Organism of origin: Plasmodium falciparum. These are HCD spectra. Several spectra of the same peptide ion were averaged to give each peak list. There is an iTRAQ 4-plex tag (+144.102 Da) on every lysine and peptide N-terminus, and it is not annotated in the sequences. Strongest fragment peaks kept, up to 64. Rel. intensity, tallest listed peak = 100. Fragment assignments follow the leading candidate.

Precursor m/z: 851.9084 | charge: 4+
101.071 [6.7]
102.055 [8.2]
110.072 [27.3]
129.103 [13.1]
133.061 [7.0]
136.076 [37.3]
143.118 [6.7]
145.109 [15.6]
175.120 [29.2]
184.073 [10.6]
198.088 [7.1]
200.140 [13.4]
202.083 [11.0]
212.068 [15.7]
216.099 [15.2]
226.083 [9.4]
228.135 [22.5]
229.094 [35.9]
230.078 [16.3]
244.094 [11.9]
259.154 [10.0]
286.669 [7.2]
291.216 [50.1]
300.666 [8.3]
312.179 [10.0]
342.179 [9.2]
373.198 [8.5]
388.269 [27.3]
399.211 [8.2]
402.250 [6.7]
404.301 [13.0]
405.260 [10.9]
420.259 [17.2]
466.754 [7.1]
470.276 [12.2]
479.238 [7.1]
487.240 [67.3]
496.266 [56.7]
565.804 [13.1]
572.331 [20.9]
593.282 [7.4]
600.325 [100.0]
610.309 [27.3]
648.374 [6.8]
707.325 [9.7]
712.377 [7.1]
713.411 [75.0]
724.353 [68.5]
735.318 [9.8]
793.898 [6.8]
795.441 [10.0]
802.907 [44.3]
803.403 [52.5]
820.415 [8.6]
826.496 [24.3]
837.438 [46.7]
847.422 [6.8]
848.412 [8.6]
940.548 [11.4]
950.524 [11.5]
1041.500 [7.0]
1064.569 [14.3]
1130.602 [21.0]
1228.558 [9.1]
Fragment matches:
* 101.071 = immonium Q
* 102.055 = immonium E
* 110.072 = immonium H
* 145.109 = tag ion
* 175.120 = y1
* 184.073 = internal-NS-H2O
* 198.088 = internal-NT-H2O
* 200.140 = internal-NI-CO
* 202.083 = internal-NS
* 216.099 = internal-NT
* 228.135 = internal-NI
* 229.094 = internal-NN
* 244.094 = internal-DQ
* 259.154 = b1
* 312.179 = y2
* 342.179 = internal-NNI
* 373.198 = b2
* 399.211 = y3
* 479.238 = y4-NH3
* 487.240 = b3
* 496.266 = y4
* 572.331 = a4
* 593.282 = y5-NH3
* 600.325 = b4
* 610.309 = y5
* 707.325 = y6-NH3
* 713.411 = b5
* 724.353 = y6
* 820.415 = y7-NH3
* 826.496 = b6
* 837.438 = y7
* 940.548 = b7
* 950.524 = y8
* 1064.569 = y9
Top hit: NNNIILNTDQTNSEHNNMENIINNPSHR, probability 99%
PTMs: only the fixed ones
Molecular formula: C135[13C]3H222N47[15N]O51S
Intensity explained: 64%
Backbone bonds with an ion: 16 of 27
Order not shown by the fragments: T8-E19